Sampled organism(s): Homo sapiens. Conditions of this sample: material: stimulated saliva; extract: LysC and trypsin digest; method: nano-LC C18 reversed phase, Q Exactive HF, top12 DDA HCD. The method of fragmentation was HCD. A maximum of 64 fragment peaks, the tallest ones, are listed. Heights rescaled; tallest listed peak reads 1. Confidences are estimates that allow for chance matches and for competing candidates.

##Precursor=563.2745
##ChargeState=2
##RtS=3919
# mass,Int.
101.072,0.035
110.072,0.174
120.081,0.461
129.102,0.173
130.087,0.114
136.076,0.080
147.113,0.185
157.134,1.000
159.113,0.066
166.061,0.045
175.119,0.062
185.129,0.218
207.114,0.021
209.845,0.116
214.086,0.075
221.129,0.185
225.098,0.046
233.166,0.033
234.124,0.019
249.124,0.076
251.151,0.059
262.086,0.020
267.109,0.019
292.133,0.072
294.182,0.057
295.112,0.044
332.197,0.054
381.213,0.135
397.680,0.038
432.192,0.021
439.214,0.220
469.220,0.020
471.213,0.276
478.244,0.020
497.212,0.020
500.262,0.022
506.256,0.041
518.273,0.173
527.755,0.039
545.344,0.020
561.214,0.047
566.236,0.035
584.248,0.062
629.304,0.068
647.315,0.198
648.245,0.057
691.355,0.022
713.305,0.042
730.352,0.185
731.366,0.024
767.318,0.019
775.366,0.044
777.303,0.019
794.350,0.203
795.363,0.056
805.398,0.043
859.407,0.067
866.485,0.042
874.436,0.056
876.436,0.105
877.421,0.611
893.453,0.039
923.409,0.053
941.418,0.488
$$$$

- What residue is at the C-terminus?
  Lysine, i.e. K.

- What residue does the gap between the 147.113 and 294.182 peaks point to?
  For a gap of 147.069, the match is phenylalanine (F), with residue mass 147.068.

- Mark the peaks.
  147.11: y1; 294.18: y2; 381.21: y3; 518.27: y4; 647.32: y5; 794.35: y6; 397.68: y6(2+); 941.42: y7; 471.21: y7(2+); 527.76: y8(2+); 185.13: b2; 332.20: b3; 129.10: y1-18; 130.09: y1-17; 500.26: y4-18; 629.30: y5-18; 730.35: y6-64; 877.42: y7-64; 923.41: y7-18; 439.21: y7-64(2+); 157.13: a2; 225.10: internal HS; 267.11: internal EH; 295.11: internal FM(ox); 561.21: internal FM(ox)EH; 110.07: imm(H); 120.08: imm(F)

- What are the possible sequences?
  * AIFM(ox)EHSFK [0.99]